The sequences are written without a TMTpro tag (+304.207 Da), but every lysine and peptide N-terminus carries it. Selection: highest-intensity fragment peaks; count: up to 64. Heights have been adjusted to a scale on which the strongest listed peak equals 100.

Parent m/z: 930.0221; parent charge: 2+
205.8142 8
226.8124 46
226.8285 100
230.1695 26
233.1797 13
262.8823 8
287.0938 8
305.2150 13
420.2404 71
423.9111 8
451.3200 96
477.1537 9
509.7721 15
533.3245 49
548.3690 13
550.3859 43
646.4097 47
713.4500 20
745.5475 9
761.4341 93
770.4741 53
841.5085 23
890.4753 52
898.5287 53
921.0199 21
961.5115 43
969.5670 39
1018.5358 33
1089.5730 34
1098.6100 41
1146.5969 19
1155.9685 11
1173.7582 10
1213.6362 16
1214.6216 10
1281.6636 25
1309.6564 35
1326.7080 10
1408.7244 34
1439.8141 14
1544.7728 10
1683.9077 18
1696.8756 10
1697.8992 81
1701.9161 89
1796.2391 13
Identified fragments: 451.32 [y1+] | 761.43 [b4+] | 420.24 [b1+] | 898.53 [y6+] | 770.47 [y4+] | 890.48 [b5+] | 533.32 [b2+] | 646.41 [b3+] | 961.51 [b6+] | 550.39 [y2+] | 1098.61 [y8+] | 969.57 [y7+] | 1309.66 [b10+] | 1089.57 [b8+] | 1408.72 [b11+] | 1018.54 [b7+] | 1281.66 [a10+] | 841.51 [y5+] | 921.02 [prec-H2O++] | 713.45 [y3+] | 1146.60 [b9+] | 1213.64 [y9+] | 1439.81 [y11+] | 305.22 [whole tag] | 1326.71 [y10+]
Interpretation: DLLDEAGAGYVK
Confidence: 0.99
Mods: only the fixed ones | Calculated monoisotopic mass: 1858.0333 Da | Precursor error: -2.0 ppm | Matched intensity: 66% | From protein: Fused isobutyryl-CoA mutase (icmF, Q6MLZ8) | Position in protein: 81-92

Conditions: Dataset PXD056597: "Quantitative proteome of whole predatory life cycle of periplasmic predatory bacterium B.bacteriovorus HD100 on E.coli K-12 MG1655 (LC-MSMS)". The sample was taken from Bdellovibrio bacteriovorus HD100. The sample: strain: HD100 and K-12 MG1655; material: cell pellet; genotype: wild type; medium: Ca/HEPES buffer. Digestion of the proteins employed trypsin. Spectrometer: Orbitrap Fusion Lumos.